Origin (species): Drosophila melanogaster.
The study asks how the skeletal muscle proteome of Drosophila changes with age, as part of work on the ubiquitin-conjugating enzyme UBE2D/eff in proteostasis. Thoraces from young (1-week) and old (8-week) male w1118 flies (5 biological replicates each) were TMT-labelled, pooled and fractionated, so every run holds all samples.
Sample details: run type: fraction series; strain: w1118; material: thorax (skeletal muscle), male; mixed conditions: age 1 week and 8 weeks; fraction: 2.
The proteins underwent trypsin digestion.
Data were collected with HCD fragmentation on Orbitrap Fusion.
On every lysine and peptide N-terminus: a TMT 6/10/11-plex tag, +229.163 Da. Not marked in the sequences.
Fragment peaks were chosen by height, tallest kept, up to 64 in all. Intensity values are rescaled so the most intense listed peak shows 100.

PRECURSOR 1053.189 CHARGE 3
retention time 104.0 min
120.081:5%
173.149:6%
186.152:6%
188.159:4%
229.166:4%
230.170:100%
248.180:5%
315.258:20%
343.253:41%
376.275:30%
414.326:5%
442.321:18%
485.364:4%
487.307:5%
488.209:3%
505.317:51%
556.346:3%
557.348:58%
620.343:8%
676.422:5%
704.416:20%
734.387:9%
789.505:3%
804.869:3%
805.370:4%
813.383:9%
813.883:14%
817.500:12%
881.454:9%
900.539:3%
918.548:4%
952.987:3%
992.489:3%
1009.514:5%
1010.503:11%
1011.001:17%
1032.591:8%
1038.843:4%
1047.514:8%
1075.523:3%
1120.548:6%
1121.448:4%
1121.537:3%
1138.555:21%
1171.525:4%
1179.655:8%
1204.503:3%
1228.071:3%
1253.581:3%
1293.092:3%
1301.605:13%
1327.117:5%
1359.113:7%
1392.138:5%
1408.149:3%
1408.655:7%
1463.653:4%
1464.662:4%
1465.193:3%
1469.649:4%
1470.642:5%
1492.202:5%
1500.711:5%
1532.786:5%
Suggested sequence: LVDFLTNFHTDRSEDEQFNDEK
Probability correct: 99%
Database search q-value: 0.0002; From protein: Protein Mo25 (Mo25, P91891); Position in protein: 302-323; Organism: Drosophila melanogaster
Fragment annotation:
m/z 376.275: y1
m/z 505.317: y2
m/z 620.343: y3
m/z 734.387: y4
m/z 881.454: y5
m/z 1009.514: y6
m/z 1138.555: y7
m/z 1253.581: y8
m/z 1469.649: y10
m/z 813.383: y11++
m/z 1408.149: y21++
m/z 343.253: b1
m/z 442.321: b2
m/z 557.348: b3
m/z 704.416: b4
m/z 817.500: b5
m/z 918.548: b6
m/z 1032.591: b7
m/z 1179.655: b8
m/z 1532.786: b11
m/z 952.987: b14++
m/z 1010.503: b15++
m/z 1327.117: b20++
m/z 487.307: y2-H2O
m/z 992.489: y6-NH3
m/z 1120.548: y7-H2O
m/z 1121.537: y7-NH3
m/z 804.869: y11-NH3++
m/z 900.539: b6-H2O
m/z 315.258: a1
m/z 414.326: a2
m/z 676.422: a4
m/z 789.505: a5
m/z 1047.514: parent-NH3+++
m/z 488.209: internal-DRSE
m/z 120.081: immonium F
m/z 230.170: whole tag
m/z 805.370: y11-NH3++ 13C
m/z 813.883: y11++ 13C
m/z 1011.001: b15++ 13C
m/z 1408.655: y21++ 13C
m/z 1470.642: y10 13C